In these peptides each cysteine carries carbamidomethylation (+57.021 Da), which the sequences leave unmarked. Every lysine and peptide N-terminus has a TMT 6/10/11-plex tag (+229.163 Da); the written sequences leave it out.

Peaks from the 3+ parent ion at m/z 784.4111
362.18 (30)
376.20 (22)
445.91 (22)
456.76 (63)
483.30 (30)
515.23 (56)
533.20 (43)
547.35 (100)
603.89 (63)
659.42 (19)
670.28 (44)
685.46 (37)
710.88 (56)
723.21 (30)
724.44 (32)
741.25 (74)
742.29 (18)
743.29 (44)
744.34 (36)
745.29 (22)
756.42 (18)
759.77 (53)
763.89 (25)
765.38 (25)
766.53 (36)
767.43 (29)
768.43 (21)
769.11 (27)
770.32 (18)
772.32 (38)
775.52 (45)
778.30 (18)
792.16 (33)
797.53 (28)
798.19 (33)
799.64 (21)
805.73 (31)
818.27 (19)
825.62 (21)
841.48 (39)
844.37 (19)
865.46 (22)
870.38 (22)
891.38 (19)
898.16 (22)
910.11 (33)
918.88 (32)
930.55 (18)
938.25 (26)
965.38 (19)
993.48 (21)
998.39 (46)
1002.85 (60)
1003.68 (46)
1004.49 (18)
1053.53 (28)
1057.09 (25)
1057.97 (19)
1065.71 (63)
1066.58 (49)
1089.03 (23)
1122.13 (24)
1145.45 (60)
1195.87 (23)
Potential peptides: {"GLDAHLEQIFQEAHGMVAR": 0.99}
Formula: C100[13C]4H164N29[15N]O30S | Monoisotopic mass: 2350.2055 Da | Precursor error: +2.5 ppm | Explained intensity: 38% | Bonds covered: 12 of 18 | Protein: Spectrin beta chain, erythrocytic (SPTB, P11277) | Residues: 688-706 | Taxon: Homo sapiens | Neutral mass: 2350.211 Da | Order not fixed by the main ion series: G1-D3, A4-H5, L6-E7, G15-V17
Fragment annotation:
| m/z | ion |
|---|---|
| 533.20 | y5 |
| 670.28 | y6 |
| 870.38 | y8 |
| 998.39 | y9 |
| 1145.45 | y10 |
| 918.88 | y16++ |
| 515.23 | b3 |
| 362.18 | b5++ |
| 965.38 | b7 |
| 483.30 | b7++ |
| 547.35 | b8++ |
| 603.89 | b9++ |
| 805.73 | b12++ |
| 841.48 | b13++ |
| 910.11 | b14++ |
| 1053.53 | b17++ |
| 1089.03 | b18++ |
| 723.21 | b5 or y7-H2O |
| 741.25 | y7 or b11++ |
| 778.30 | prec-H2O+++ |

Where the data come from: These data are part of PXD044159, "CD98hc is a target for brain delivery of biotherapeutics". The sample was taken from Homo sapiens. For digestion, trypsin was used. Setup: Orbitrap Fusion, CID. Fragment m/z values are accurate only to about 0.5.